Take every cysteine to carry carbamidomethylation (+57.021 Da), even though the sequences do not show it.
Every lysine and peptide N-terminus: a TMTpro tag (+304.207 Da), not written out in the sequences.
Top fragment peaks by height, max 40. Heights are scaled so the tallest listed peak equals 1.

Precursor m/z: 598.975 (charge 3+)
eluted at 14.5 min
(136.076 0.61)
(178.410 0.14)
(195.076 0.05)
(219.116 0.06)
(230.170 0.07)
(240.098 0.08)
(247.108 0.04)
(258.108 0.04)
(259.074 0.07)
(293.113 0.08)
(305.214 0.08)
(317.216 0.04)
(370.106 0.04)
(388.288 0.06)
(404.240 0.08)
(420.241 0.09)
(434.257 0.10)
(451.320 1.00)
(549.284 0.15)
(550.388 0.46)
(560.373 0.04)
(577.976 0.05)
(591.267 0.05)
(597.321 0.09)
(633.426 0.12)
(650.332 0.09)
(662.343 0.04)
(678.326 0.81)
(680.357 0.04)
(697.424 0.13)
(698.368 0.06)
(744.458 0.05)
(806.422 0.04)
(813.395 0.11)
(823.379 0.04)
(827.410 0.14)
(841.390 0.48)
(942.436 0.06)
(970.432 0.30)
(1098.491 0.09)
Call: DEEYEQM[Oxidation]VK (confidence 99%)
Molecular formula: C65[13C]14H125N13[15N]4O27S; Theoretical neutral mass: 1793.9003 Da; Explained intensity: 78%; Bonds covered: 8 of 8; Neutral mass: 1793.903 Da; Stretches of unproven order: none
Peak labels: {"451.320": "y1", "678.326": "b3", "136.076": "immonium Y", "841.390": "b4", "550.388": "y2", "970.432": "b5", "549.284": "b2", "697.424": "y3", "633.426": "y3-CH4SO", "813.395": "a4", "650.332": "a3", "420.241": "b1", "1098.491": "b6", "305.214": "whole tag", "240.098": "int. EQ-H2O", "293.113": "int. EY", "942.436": "a5", "823.379": "b4-H2O", "258.108": "int. EQ"}

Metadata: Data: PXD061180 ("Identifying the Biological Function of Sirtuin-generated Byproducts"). Species: Homo sapiens. Conditions of this sample: strain: HCT116; material: cell lysate; extract: soluble fraction after 48-58 °C heat gradient; multiplexed treatments: water control, O-acetyl-ADP-ribose, ADP-ribose, nicotinamide, NAD, AMP (1 mM each). The proteins underwent trypsin digestion. Setup: Orbitrap Fusion Lumos, HCD.